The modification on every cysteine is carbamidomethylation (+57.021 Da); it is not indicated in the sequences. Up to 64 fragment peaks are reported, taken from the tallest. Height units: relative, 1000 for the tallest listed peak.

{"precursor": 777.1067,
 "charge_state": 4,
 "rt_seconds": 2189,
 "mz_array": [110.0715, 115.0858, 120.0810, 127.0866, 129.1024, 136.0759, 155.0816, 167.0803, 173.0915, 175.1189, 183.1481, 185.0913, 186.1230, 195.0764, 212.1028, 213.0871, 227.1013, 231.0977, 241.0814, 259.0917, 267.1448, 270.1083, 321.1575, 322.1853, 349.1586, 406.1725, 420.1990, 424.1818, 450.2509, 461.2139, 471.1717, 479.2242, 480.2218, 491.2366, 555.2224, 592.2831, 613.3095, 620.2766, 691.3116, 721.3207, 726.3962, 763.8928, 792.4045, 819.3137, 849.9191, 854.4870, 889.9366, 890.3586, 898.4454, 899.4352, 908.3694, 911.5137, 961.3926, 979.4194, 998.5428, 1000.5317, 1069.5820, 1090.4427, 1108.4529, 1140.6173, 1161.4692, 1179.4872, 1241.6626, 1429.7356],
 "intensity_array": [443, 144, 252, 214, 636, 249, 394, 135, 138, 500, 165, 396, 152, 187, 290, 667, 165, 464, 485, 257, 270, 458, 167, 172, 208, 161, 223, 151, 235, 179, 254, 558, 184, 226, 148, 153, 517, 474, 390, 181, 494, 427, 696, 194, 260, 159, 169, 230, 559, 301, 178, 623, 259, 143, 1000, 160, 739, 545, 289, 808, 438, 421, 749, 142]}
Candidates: {"EEETPNHAAEAMPDGPGMTAASGKLYQFR": "99%"}
Molecular formula: C132H201N37O46S2
Monoisotopic mass: 3104.3968 Da
Precursor mass error: +0.3 ppm
Share of listed intensity explained: 79%
Residues whose order the peaks leave open: E3-A8, G17-M18
Matched peaks: y1 = 175.1189 | y2 = 322.1853 | y3 = 450.2509 | y4 = 613.3095 | y5 = 726.3962 | y6 = 854.4870 | y7 = 911.5137 | y8 = 998.5428 | y9 = 1069.5820 | y10 = 1140.6173 | y11 = 1241.6626 | y13 = 1429.7356 | y14^2+ = 763.8928 | y15^2+ = 792.4045 | y16^2+ = 849.9191 | y17^2+ = 898.4454 | b2 = 259.0917 | b8 = 908.3694 | b9 = 979.4194 | b10 = 1108.4529 | b11 = 1179.4872 | y17-17^2+ = 889.9366 | b2-18 = 241.0814 | b4-18 = 471.1717 | b8-18 = 890.3586 | b9-18 = 961.3926 | b10-18 = 1090.4427 | b11-18 = 1161.4692 | a2 = 231.0977 | int. GP-28 = 127.0866 | int. GP = 155.0816 | int. TA = 173.0915 | int. PD-28 = 185.0913 | int. GK = 186.1230 | int. PN = 212.1028 | int. PD = 213.0871 | int. PDG = 270.1083 | int. PNHA = 420.1990 | int. PDGPG = 424.1818 | int. PNHAA = 491.2366 | int. PDGPGM = 555.2224 | int. PNHAAE = 620.2766 | imm. H = 110.0715 | imm. F = 120.0810 | imm. Y = 136.0759

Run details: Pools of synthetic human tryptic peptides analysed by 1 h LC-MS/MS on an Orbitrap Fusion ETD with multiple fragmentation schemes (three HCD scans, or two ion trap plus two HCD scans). Conditions of this sample: run type: standard. Fragmentation method: HCD. The peptides are synthetic standards.